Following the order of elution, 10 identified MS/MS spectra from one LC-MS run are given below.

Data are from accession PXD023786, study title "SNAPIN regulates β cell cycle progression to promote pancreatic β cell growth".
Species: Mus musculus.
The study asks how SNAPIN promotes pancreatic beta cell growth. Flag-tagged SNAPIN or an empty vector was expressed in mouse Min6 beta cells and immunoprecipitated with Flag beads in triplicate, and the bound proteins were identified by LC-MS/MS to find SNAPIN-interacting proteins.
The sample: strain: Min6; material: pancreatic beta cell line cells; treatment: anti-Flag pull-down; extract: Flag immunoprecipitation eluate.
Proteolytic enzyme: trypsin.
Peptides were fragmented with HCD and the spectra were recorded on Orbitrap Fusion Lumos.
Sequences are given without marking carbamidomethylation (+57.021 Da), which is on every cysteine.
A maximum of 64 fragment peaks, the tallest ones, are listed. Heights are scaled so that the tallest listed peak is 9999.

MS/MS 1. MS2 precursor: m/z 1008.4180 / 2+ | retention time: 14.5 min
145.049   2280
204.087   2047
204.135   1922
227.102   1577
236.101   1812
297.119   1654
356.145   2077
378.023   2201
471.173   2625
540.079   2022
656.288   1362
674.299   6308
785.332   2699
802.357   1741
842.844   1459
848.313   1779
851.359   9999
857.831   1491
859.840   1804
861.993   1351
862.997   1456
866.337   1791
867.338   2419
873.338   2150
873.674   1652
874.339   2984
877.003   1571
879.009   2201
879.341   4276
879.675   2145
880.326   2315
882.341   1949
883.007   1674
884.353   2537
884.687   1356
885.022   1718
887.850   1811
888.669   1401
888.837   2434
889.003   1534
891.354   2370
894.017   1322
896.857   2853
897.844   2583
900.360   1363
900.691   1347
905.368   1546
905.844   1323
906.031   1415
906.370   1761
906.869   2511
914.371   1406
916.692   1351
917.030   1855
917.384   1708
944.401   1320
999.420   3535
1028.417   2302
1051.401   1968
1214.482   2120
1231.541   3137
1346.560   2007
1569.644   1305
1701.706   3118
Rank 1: EGQPEEDGKEDQPEEDGK (confidence 90%)
From protein: High mobility group nucleosome-binding domain-containing protein 5 (Hmgn5, Q9JL35)
Annotated peaks:
145.049   2280 = unknown
204.087   2047 = unknown
204.135   1922 = y2
227.102   1577 = unknown
236.101   1812 = unknown
297.119   1654 = b3-H2O
356.145   2077 = internal PEE
378.023   2201 = unknown
471.173   2625 = internal PEED
540.079   2022 = unknown
656.288   1362 = y6-H2O
674.299   6308 = y6
785.332   2699 = y7-NH3
802.357   1741 = y7
842.844   1459 = y15-NH3²⁺
848.313   1779 = unknown
851.359   9999 = y15²⁺
857.831   1491 = unknown
859.840   1804 = unknown
861.993   1351 = unknown
862.997   1456 = unknown
866.337   1791 = unknown
867.338   2419 = unknown
873.338   2150 = unknown
873.674   1652 = unknown
874.339   2984 = unknown
877.003   1571 = unknown
879.009   2201 = unknown
879.341   4276 = unknown
879.675   2145 = unknown
880.326   2315 = unknown
882.341   1949 = unknown
883.007   1674 = unknown
884.353   2537 = unknown
884.687   1356 = unknown
885.022   1718 = unknown
887.850   1811 = unknown
888.669   1401 = unknown
888.837   2434 = unknown
889.003   1534 = unknown
891.354   2370 = unknown
894.017   1322 = unknown
896.857   2853 = unknown
897.844   2583 = b16-H2O²⁺
900.360   1363 = y8-NH3
900.691   1347 = unknown
905.368   1546 = unknown
905.844   1323 = unknown
906.031   1415 = unknown
906.370   1761 = unknown
906.869   2511 = unknown
914.371   1406 = unknown
916.692   1351 = unknown
917.030   1855 = unknown
917.384   1708 = y8
944.401   1320 = unknown
999.420   3535 = parent-H2O²⁺
1028.417   2302 = y9-H2O
1051.401   1968 = unknown
1214.482   2120 = b11
1231.541   3137 = y11
1346.560   2007 = y12
1569.644   1305 = unknown
1701.706   3118 = y15

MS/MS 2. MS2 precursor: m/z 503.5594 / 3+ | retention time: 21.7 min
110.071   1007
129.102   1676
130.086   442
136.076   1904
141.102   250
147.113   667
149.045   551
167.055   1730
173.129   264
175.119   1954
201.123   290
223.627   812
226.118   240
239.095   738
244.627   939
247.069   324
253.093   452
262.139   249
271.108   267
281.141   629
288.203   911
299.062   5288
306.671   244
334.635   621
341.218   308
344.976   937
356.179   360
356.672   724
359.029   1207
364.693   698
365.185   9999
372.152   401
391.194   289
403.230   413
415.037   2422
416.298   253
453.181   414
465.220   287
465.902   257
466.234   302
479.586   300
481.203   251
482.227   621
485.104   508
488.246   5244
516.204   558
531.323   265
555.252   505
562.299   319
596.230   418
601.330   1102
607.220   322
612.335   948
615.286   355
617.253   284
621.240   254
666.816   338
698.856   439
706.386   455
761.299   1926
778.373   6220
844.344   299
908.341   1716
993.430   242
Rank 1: REDDTSGM[+15.9949]LPTDR (confidence 99%)
From protein: LIM domain only 7 (Lmo7, A0AAQ4VMW3)
Annotated peaks:
110.071   1007 = unknown
129.102   1676 = unknown
130.086   442 = unknown
136.076   1904 = unknown
141.102   250 = unknown
147.113   667 = unknown
149.045   551 = unknown
167.055   1730 = unknown
173.129   264 = unknown
175.119   1954 = y1
201.123   290 = unknown
223.627   812 = unknown
226.118   240 = unknown
239.095   738 = unknown
244.627   939 = y4²⁺
247.069   324 = unknown
253.093   452 = unknown
262.139   249 = unknown
271.108   267 = unknown
281.141   629 = unknown
288.203   911 = unknown
299.062   5288 = unknown
306.671   244 = unknown
334.635   621 = unknown
341.218   308 = unknown
344.976   937 = unknown
356.179   360 = unknown
356.672   724 = unknown
359.029   1207 = unknown
364.693   698 = unknown
365.185   9999 = unknown
372.152   401 = b7-H2O²⁺
391.194   289 = y3
403.230   413 = unknown
415.037   2422 = unknown
416.298   253 = unknown
453.181   414 = unknown
465.220   287 = unknown
465.902   257 = unknown
466.234   302 = unknown
479.586   300 = unknown
481.203   251 = unknown
482.227   621 = parent-CH4SO³⁺
485.104   508 = unknown
488.246   5244 = y4
516.204   558 = b4
531.323   265 = unknown
555.252   505 = unknown
562.299   319 = unknown
596.230   418 = unknown
601.330   1102 = y5
607.220   322 = unknown
612.335   948 = unknown
615.286   355 = unknown
617.253   284 = b5
621.240   254 = unknown
666.816   338 = unknown
698.856   439 = unknown
706.386   455 = unknown
761.299   1926 = b7
778.373   6220 = unknown
844.344   299 = b8-CH4SO
908.341   1716 = b8
993.430   242 = unknown

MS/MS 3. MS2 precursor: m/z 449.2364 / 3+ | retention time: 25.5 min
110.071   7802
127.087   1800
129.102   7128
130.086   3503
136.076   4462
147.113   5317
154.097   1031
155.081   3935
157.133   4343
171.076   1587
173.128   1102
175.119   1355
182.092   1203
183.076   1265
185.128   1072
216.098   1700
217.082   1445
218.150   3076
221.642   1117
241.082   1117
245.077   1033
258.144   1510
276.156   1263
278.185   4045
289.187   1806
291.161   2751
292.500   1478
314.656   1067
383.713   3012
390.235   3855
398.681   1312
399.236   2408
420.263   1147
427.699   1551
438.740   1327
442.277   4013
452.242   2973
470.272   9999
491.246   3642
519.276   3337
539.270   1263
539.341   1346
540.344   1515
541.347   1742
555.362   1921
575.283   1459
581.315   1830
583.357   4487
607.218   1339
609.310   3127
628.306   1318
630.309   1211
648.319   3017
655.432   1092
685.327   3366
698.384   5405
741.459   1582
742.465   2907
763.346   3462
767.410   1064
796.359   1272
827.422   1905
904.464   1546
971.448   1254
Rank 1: LREALDEETAAK (confidence 99%)
From protein: Rab GTPase-binding effector protein 2 (Rabep2, Q91WG2)
Annotated peaks:
110.071   7802 = unknown
127.087   1800 = b2-NH3²⁺
129.102   7128 = y1-H2O
130.086   3503 = y1-NH3
136.076   4462 = unknown
147.113   5317 = y1
154.097   1031 = unknown
155.081   3935 = unknown
157.133   4343 = unknown
171.076   1587 = unknown
173.128   1102 = unknown
175.119   1355 = unknown
182.092   1203 = unknown
183.076   1265 = unknown
185.128   1072 = unknown
216.098   1700 = unknown
217.082   1445 = unknown
218.150   3076 = y2
221.642   1117 = unknown
241.082   1117 = unknown
245.077   1033 = unknown
258.144   1510 = unknown
276.156   1263 = unknown
278.185   4045 = unknown
289.187   1806 = y3
291.161   2751 = unknown
292.500   1478 = unknown
314.656   1067 = unknown
383.713   3012 = unknown
390.235   3855 = y4
398.681   1312 = unknown
399.236   2408 = b3
420.263   1147 = unknown
427.699   1551 = unknown
438.740   1327 = unknown
442.277   4013 = a4
452.242   2973 = unknown
470.272   9999 = b4
491.246   3642 = unknown
519.276   3337 = y5
539.270   1263 = unknown
539.341   1346 = unknown
540.344   1515 = unknown
541.347   1742 = unknown
555.362   1921 = a5
575.283   1459 = unknown
581.315   1830 = unknown
583.357   4487 = b5
607.218   1339 = unknown
609.310   3127 = unknown
628.306   1318 = unknown
630.309   1211 = y6-H2O
648.319   3017 = y6
655.432   1092 = unknown
685.327   3366 = unknown
698.384   5405 = b6
741.459   1582 = unknown
742.465   2907 = unknown
763.346   3462 = y7
767.410   1064 = unknown
796.359   1272 = unknown
827.422   1905 = b7
904.464   1546 = unknown
971.448   1254 = unknown
Probable second peptide in the scan: QAISIRDHMNTSAQGHSQEK [z=5] - 276.156 is y2, 491.246 is y4, 628.306 is y5, 685.327 is y6, 971.448 is y9

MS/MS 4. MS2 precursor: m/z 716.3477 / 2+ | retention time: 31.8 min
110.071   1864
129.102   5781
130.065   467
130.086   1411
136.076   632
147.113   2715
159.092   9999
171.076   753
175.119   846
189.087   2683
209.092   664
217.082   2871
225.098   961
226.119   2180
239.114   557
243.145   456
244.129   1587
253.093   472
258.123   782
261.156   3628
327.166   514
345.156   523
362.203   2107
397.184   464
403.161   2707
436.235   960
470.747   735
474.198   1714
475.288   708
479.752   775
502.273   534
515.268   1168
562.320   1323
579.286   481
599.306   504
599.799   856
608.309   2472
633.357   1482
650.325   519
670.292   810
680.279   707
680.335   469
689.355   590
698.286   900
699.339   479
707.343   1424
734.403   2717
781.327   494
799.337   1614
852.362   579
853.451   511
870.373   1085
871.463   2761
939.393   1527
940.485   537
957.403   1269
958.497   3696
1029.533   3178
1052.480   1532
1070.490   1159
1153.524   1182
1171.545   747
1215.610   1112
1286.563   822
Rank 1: SEWASHTASLTNK (confidence 99%)
From protein: Spindle assembly abnormal protein 6 homolog (Sass6, Q80UK7)
Annotated peaks:
110.071   1864 = Imm-H
129.102   5781 = y1-H2O
130.065   467 = unknown
130.086   1411 = y1-NH3
136.076   632 = unknown
147.113   2715 = y1
159.092   9999 = Imm-W
171.076   753 = unknown
175.119   846 = unknown
189.087   2683 = a2
209.092   664 = unknown
217.082   2871 = b2
225.098   961 = internal SH
226.119   2180 = unknown
239.114   557 = internal HT
243.145   456 = y2-H2O
244.129   1587 = y2-NH3
253.093   472 = unknown
258.123   782 = internal WA
261.156   3628 = y2
327.166   514 = unknown
345.156   523 = internal WAS
362.203   2107 = y3
397.184   464 = internal ASHT
403.161   2707 = b3
436.235   960 = y8²⁺
470.747   735 = y9-H2O²⁺
474.198   1714 = b4
475.288   708 = y4
479.752   775 = y9²⁺
502.273   534 = unknown
515.268   1168 = y10²⁺
562.320   1323 = y5
579.286   481 = unknown
599.306   504 = y11-H2O²⁺
599.799   856 = y11-NH3²⁺
608.309   2472 = y11²⁺
633.357   1482 = y6
650.325   519 = unknown
670.292   810 = a6
680.279   707 = b6-H2O
680.335   469 = unknown
689.355   590 = unknown
698.286   900 = b6
699.339   479 = unknown
707.343   1424 = parent-H2O²⁺
734.403   2717 = y7
781.327   494 = b7-H2O
799.337   1614 = b7
852.362   579 = b8-H2O
853.451   511 = y8-H2O
870.373   1085 = b8
871.463   2761 = y8
939.393   1527 = b9-H2O
940.485   537 = y9-H2O
957.403   1269 = b9
958.497   3696 = y9
1029.533   3178 = y10
1052.480   1532 = b10-H2O
1070.490   1159 = b10
1153.524   1182 = b11-H2O
1171.545   747 = b11
1215.610   1112 = y11
1286.563   822 = unknown

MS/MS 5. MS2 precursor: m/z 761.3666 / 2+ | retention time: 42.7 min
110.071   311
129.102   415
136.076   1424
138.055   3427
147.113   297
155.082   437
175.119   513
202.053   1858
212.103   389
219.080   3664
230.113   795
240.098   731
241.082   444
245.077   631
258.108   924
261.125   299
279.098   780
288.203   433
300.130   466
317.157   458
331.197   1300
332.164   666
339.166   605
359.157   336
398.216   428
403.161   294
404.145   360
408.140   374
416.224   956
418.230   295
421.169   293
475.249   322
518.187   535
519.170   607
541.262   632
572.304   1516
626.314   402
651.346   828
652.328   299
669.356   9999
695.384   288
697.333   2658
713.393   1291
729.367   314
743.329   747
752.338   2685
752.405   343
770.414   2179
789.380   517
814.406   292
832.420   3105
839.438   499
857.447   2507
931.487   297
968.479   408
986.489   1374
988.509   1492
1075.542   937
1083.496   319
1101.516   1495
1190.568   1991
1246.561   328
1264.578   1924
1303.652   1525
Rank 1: AM[+15.9949]LDSGVYPPGSPSK (confidence 99%)
From protein: SNARE-associated protein Snapin (Snapin, Q9Z266)
Annotated peaks:
110.071   311 = unknown
129.102   415 = y1-H2O
136.076   1424 = Imm-Y
138.055   3427 = unknown
147.113   297 = y1
155.082   437 = b2-CH4SO
175.119   513 = unknown
202.053   1858 = unknown
212.103   389 = unknown
219.080   3664 = b2
230.113   795 = unknown
240.098   731 = unknown
241.082   444 = unknown
245.077   631 = unknown
258.108   924 = unknown
261.125   299 = internal M[+15.9949]L
279.098   780 = unknown
288.203   433 = unknown
300.130   466 = unknown
317.157   458 = unknown
331.197   1300 = y3
332.164   666 = b3
339.166   605 = internal PPGS
359.157   336 = internal DSGV
398.216   428 = unknown
403.161   294 = unknown
404.145   360 = unknown
408.140   374 = unknown
416.224   956 = unknown
418.230   295 = y4
421.169   293 = unknown
475.249   322 = y5
518.187   535 = unknown
519.170   607 = unknown
541.262   632 = unknown
572.304   1516 = y6
626.314   402 = b7-CH4SO
651.346   828 = y7-H2O
652.328   299 = y13²⁺
669.356   9999 = y7
695.384   288 = unknown
697.333   2658 = unknown
713.393   1291 = unknown
729.367   314 = parent-CH4SO²⁺
743.329   747 = unknown
752.338   2685 = unknown
752.405   343 = unknown
770.414   2179 = unknown
789.380   517 = b8-CH4SO
814.406   292 = y8-H2O
832.420   3105 = y8
839.438   499 = unknown
857.447   2507 = unknown
931.487   297 = y9
968.479   408 = unknown
986.489   1374 = unknown
988.509   1492 = y10
1075.542   937 = y11
1083.496   319 = unknown
1101.516   1495 = unknown
1190.568   1991 = y12
1246.561   328 = unknown
1264.578   1924 = unknown
1303.652   1525 = y13

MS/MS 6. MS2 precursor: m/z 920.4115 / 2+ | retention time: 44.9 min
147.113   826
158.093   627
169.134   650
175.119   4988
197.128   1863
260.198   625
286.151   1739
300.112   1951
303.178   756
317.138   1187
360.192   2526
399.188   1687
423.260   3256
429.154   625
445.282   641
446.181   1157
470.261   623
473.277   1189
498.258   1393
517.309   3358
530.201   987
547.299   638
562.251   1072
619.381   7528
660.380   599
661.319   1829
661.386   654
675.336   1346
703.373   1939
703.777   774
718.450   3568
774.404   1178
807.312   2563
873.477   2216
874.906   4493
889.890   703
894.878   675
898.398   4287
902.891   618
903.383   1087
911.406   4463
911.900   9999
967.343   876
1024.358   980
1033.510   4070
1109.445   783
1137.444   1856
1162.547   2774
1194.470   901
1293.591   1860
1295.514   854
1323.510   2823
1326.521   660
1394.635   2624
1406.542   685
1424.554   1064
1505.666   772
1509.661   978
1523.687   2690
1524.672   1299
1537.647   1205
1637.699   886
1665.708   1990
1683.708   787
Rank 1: CRETMECGLGETLQR (confidence 99%)
From protein: Biogenesis of lysosome-related organelles complex 1 subunit 5 (Bloc1s5, Q8R015)
Annotated peaks:
147.113   826 = unknown
158.093   627 = y1-NH3
169.134   650 = unknown
175.119   4988 = y1
197.128   1863 = unknown
260.198   625 = unknown
286.151   1739 = y2-NH3
300.112   1951 = b2-NH3
303.178   756 = y2
317.138   1187 = b2
360.192   2526 = unknown
399.188   1687 = unknown
423.260   3256 = unknown
429.154   625 = b3-NH3
445.282   641 = unknown
446.181   1157 = b3
470.261   623 = unknown
473.277   1189 = unknown
498.258   1393 = unknown
517.309   3358 = y4
530.201   987 = b4-NH3
547.299   638 = unknown
562.251   1072 = unknown
619.381   7528 = unknown
660.380   599 = unknown
661.319   1829 = unknown
661.386   654 = unknown
675.336   1346 = unknown
703.373   1939 = y6
703.777   774 = b12-H2O²⁺
718.450   3568 = unknown
774.404   1178 = unknown
807.312   2563 = b6
873.477   2216 = y8
874.906   4493 = unknown
889.890   703 = unknown
894.878   675 = unknown
898.398   4287 = unknown
902.891   618 = unknown
903.383   1087 = unknown
911.406   4463 = parent-H2O²⁺
911.900   9999 = parent-NH3²⁺
967.343   876 = b7
1024.358   980 = b8
1033.510   4070 = y9
1109.445   783 = a9
1137.444   1856 = b9
1162.547   2774 = y10
1194.470   901 = b10
1293.591   1860 = y11
1295.514   854 = a11
1323.510   2823 = b11
1326.521   660 = unknown
1394.635   2624 = y12
1406.542   685 = b12-H2O
1424.554   1064 = b12
1505.666   772 = y13-H2O
1509.661   978 = unknown
1523.687   2690 = y13
1524.672   1299 = unknown
1537.647   1205 = b13
1637.699   886 = a14
1665.708   1990 = b14
1683.708   787 = unknown

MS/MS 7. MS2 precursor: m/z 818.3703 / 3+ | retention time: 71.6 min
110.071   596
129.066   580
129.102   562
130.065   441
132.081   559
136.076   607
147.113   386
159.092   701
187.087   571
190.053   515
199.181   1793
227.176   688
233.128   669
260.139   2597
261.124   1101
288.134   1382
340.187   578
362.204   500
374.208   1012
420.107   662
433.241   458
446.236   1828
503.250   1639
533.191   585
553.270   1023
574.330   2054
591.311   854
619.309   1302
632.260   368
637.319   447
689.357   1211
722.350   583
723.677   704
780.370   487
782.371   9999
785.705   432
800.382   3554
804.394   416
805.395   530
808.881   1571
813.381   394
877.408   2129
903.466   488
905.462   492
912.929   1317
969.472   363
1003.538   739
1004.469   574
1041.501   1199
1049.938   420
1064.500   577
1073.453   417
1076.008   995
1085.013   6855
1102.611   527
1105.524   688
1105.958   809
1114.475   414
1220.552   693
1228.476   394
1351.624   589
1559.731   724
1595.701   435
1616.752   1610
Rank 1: ILQDYVEHQVDDEM[+15.9949]MSAASQK (confidence 85%)
From protein: Asparagine synthetase [glutamine-hydrolyzing] (Asns, Q61024)
Annotated peaks:
110.071   596 = Imm-H
129.066   580 = unknown
129.102   562 = y1-H2O
130.065   441 = unknown
132.081   559 = unknown
136.076   607 = Imm-Y
147.113   386 = y1
159.092   701 = unknown
187.087   571 = unknown
190.053   515 = unknown
199.181   1793 = a2
227.176   688 = b2
233.128   669 = unknown
260.139   2597 = unknown
261.124   1101 = unknown
288.134   1382 = unknown
340.187   578 = unknown
362.204   500 = y3
374.208   1012 = unknown
420.107   662 = unknown
433.241   458 = y4
446.236   1828 = unknown
503.250   1639 = unknown
533.191   585 = unknown
553.270   1023 = unknown
574.330   2054 = unknown
591.311   854 = y6
619.309   1302 = unknown
632.260   368 = unknown
637.319   447 = unknown
689.357   1211 = unknown
722.350   583 = y7
723.677   704 = unknown
780.370   487 = unknown
782.371   9999 = unknown
785.705   432 = unknown
800.382   3554 = unknown
804.394   416 = unknown
805.395   530 = unknown
808.881   1571 = unknown
813.381   394 = unknown
877.408   2129 = unknown
903.466   488 = unknown
905.462   492 = unknown
912.929   1317 = unknown
969.472   363 = unknown
1003.538   739 = unknown
1004.469   574 = unknown
1041.501   1199 = unknown
1049.938   420 = y18²⁺
1064.500   577 = unknown
1073.453   417 = unknown
1076.008   995 = unknown
1085.013   6855 = unknown
1102.611   527 = unknown
1105.524   688 = unknown
1105.958   809 = unknown
1114.475   414 = unknown
1220.552   693 = unknown
1228.476   394 = y11
1351.624   589 = unknown
1559.731   724 = unknown
1595.701   435 = unknown
1616.752   1610 = unknown

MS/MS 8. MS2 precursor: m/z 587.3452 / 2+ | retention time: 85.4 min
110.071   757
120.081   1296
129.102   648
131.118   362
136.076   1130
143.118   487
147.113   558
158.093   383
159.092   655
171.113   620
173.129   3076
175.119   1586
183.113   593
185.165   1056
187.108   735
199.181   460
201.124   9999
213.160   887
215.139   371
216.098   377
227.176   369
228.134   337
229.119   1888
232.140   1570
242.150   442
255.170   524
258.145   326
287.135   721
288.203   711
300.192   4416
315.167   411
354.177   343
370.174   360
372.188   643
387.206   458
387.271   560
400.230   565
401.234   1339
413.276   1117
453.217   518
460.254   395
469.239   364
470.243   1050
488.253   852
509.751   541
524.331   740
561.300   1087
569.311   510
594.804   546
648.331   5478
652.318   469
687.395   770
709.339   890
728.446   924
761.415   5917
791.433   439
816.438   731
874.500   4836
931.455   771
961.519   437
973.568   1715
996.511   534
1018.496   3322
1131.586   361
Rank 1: SLVIISTLDGR (confidence 99%)
From protein: Eukaryotic translation initiation factor 2-alpha kinase 3 (Eif2ak3, Q9Z2B5)
Annotated peaks:
110.071   757 = unknown
120.081   1296 = unknown
129.102   648 = unknown
131.118   362 = unknown
136.076   1130 = unknown
143.118   487 = unknown
147.113   558 = unknown
158.093   383 = y1-NH3
159.092   655 = unknown
171.113   620 = unknown
173.129   3076 = a2
175.119   1586 = y1
183.113   593 = b2-H2O
185.165   1056 = internal LV-CO
187.108   735 = unknown
199.181   460 = internal II-CO
201.124   9999 = b2
213.160   887 = internal LV
215.139   371 = internal TL
216.098   377 = unknown
227.176   369 = internal II
228.134   337 = unknown
229.119   1888 = internal LD
232.140   1570 = y2
242.150   442 = unknown
255.170   524 = unknown
258.145   326 = unknown
287.135   721 = unknown
288.203   711 = unknown
300.192   4416 = b3
315.167   411 = unknown
354.177   343 = unknown
370.174   360 = unknown
372.188   643 = unknown
387.206   458 = unknown
387.271   560 = unknown
400.230   565 = unknown
401.234   1339 = unknown
413.276   1117 = b4
453.217   518 = unknown
460.254   395 = y4
469.239   364 = unknown
470.243   1050 = unknown
488.253   852 = unknown
509.751   541 = unknown
524.331   740 = unknown
561.300   1087 = y5
569.311   510 = unknown
594.804   546 = unknown
648.331   5478 = y6
652.318   469 = unknown
687.395   770 = unknown
709.339   890 = unknown
728.446   924 = unknown
761.415   5917 = y7
791.433   439 = unknown
816.438   731 = unknown
874.500   4836 = y8
931.455   771 = unknown
961.519   437 = unknown
973.568   1715 = y9
996.511   534 = unknown
1018.496   3322 = unknown
1131.586   361 = unknown

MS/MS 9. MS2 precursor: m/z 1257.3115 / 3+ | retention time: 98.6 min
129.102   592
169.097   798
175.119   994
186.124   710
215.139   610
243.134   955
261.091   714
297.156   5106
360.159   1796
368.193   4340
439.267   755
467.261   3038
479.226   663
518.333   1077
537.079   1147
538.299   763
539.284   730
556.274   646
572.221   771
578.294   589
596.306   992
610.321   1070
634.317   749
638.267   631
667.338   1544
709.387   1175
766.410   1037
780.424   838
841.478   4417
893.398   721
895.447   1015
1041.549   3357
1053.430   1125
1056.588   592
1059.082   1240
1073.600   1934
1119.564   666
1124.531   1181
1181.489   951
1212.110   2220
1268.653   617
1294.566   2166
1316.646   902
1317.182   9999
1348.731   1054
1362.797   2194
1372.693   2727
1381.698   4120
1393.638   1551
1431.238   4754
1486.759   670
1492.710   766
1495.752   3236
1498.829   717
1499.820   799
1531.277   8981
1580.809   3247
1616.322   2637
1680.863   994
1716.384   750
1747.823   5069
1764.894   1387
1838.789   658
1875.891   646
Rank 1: IEPAQAVAEVEPLPEDYYTRPVNLTEVTTLQQR (confidence 90%)
From protein: Dynactin subunit 4 (Dctn4, Q8CBY8)
Annotated peaks:
129.102   592 = unknown
169.097   798 = internal PA
175.119   994 = y1
186.124   710 = unknown
215.139   610 = a2
243.134   955 = b2
261.091   714 = unknown
297.156   5106 = internal PAQ
360.159   1796 = unknown
368.193   4340 = internal PAQA
439.267   755 = unknown
467.261   3038 = internal PAQAV
479.226   663 = unknown
518.333   1077 = unknown
537.079   1147 = unknown
538.299   763 = internal PAQAVA
539.284   730 = b5
556.274   646 = unknown
572.221   771 = unknown
578.294   589 = unknown
596.306   992 = unknown
610.321   1070 = b6
634.317   749 = unknown
638.267   631 = unknown
667.338   1544 = unknown
709.387   1175 = b7
766.410   1037 = unknown
780.424   838 = b8
841.478   4417 = unknown
893.398   721 = unknown
895.447   1015 = unknown
1041.549   3357 = y17²⁺
1053.430   1125 = unknown
1056.588   592 = unknown
1059.082   1240 = unknown
1073.600   1934 = unknown
1119.564   666 = b11-H2O
1124.531   1181 = unknown
1181.489   951 = unknown
1212.110   2220 = y20²⁺
1268.653   617 = y21²⁺
1294.566   2166 = unknown
1316.646   902 = unknown
1317.182   9999 = y22²⁺
1348.731   1054 = unknown
1362.797   2194 = unknown
1372.693   2727 = y23-H2O²⁺
1381.698   4120 = y23²⁺
1393.638   1551 = unknown
1431.238   4754 = y24²⁺
1486.759   670 = y25-H2O²⁺
1492.710   766 = unknown
1495.752   3236 = y25²⁺
1498.829   717 = y13
1499.820   799 = y13 M+1
1531.277   8981 = y26²⁺
1580.809   3247 = y27²⁺
1616.322   2637 = y28²⁺
1680.863   994 = unknown
1716.384   750 = unknown
1747.823   5069 = unknown
1764.894   1387 = unknown
1838.789   658 = unknown
1875.891   646 = unknown

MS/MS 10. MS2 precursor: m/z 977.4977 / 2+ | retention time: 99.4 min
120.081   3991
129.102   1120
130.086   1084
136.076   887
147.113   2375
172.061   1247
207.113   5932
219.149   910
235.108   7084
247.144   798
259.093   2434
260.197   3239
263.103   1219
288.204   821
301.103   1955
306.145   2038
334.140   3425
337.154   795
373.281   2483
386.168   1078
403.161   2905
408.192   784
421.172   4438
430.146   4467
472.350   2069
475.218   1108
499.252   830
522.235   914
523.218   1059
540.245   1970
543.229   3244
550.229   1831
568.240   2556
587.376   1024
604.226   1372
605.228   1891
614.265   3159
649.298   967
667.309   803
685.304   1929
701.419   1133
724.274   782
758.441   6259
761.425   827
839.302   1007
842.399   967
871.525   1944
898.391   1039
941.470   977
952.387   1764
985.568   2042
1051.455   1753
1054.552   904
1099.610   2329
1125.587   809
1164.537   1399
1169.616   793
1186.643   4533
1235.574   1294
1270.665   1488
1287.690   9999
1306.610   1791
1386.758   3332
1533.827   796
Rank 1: YQEFVTFEDVAVHLTR (confidence 85%)
From protein: Isoform 2 of Zinc finger protein 655 (Znf655, Q9CZP3-2)
Annotated peaks:
120.081   3991 = Imm-F
129.102   1120 = unknown
130.086   1084 = unknown
136.076   887 = Imm-Y
147.113   2375 = unknown
172.061   1247 = unknown
207.113   5932 = unknown
219.149   910 = unknown
235.108   7084 = unknown
247.144   798 = unknown
259.093   2434 = unknown
260.197   3239 = unknown
263.103   1219 = unknown
288.204   821 = unknown
301.103   1955 = unknown
306.145   2038 = unknown
334.140   3425 = unknown
337.154   795 = unknown
373.281   2483 = unknown
386.168   1078 = unknown
403.161   2905 = b3-H2O
408.192   784 = unknown
421.172   4438 = b3
430.146   4467 = unknown
472.350   2069 = unknown
475.218   1108 = unknown
499.252   830 = unknown
522.235   914 = unknown
523.218   1059 = unknown
540.245   1970 = unknown
543.229   3244 = unknown
550.229   1831 = b4-H2O
568.240   2556 = b4
587.376   1024 = unknown
604.226   1372 = unknown
605.228   1891 = unknown
614.265   3159 = unknown
649.298   967 = b5-H2O
667.309   803 = b5
685.304   1929 = unknown
701.419   1133 = unknown
724.274   782 = unknown
758.441   6259 = unknown
761.425   827 = unknown
839.302   1007 = unknown
842.399   967 = unknown
871.525   1944 = unknown
898.391   1039 = b7-NH3
941.470   977 = unknown
952.387   1764 = unknown
985.568   2042 = unknown
1051.455   1753 = unknown
1054.552   904 = unknown
1099.610   2329 = unknown
1125.587   809 = unknown
1164.537   1399 = unknown
1169.616   793 = y10-NH3
1186.643   4533 = y10
1235.574   1294 = unknown
1270.665   1488 = y11-NH3
1287.690   9999 = y11
1306.610   1791 = unknown
1386.758   3332 = y12
1533.827   796 = y13